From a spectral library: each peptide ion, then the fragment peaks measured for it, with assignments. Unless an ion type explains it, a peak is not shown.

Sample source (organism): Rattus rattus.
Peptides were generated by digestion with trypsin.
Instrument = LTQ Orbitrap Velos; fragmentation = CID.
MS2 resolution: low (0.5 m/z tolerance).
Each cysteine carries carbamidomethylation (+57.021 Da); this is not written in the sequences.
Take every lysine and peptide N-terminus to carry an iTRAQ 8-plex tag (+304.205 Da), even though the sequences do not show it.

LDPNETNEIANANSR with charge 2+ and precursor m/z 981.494
390.29:0.02 a1
418.34:0.11 b1
533.29:0.58 b2
534.26:0.08 b2 iso1
561.24:0.02 y5
632.38:0.04 y6
745.47:0.07 y7
874.55:0.03 y8
1089.56:0.07 y10
1090.59:0.03 y10 iso1
1217.67:0.02 b8
1218.60:0.04 y11
1330.70:0.02 b9
1331.78:0.02 b9 iso1
1401.64:0.02 b10
1411.65:0.04 y13-H2O
1412.61:0.10 y13-NH3
1413.71:0.05 y13-NH3 iso1
1429.63:1.00 y13
1430.64:0.58 y13 iso1
1527.65:0.02 y14-NH3
1544.61:0.11 y14
1545.63:0.06 y14 iso1
Match confidence: high